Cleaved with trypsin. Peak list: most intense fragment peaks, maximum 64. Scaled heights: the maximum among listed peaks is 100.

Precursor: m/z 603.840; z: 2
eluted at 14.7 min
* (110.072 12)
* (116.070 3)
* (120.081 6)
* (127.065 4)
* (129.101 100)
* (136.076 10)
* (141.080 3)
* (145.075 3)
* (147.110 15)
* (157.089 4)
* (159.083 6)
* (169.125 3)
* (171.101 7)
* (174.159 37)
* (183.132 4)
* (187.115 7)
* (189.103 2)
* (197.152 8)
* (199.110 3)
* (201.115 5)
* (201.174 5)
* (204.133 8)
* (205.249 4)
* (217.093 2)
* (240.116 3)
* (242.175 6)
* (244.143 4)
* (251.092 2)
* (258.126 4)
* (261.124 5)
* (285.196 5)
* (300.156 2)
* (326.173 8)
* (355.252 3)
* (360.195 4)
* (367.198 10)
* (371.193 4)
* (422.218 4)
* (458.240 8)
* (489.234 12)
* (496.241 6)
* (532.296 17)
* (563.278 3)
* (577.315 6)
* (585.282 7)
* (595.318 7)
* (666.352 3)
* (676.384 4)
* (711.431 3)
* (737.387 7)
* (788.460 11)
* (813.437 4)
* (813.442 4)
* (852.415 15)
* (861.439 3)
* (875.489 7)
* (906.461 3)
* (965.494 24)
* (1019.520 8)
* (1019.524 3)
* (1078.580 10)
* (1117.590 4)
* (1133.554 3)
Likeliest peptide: KLIDAAVEYGK, 99%
Modifications: none
Elemental formula: C55H91N13O17
Calculated monoisotopic mass: 1205.6656 Da
Intensity explained: 45%
Backbone bonds with an ion: 10 of 10
Specificity: one end was not made by the enzyme
Peak labels:
- 147.110: y1
- 204.133: y2
- 367.198: y3
- 496.241: y4
- 595.318: y5
- 666.352: y6
- 737.387: y7
- 852.415: y8
- 965.494: y9
- 1078.580: y10
- 711.431: b7
- 129.101: y1-H2O
- 360.195: y7-H2O^2+
- 300.156: int. IDA
- 371.193: int. IDAA
- 136.076: imm. Y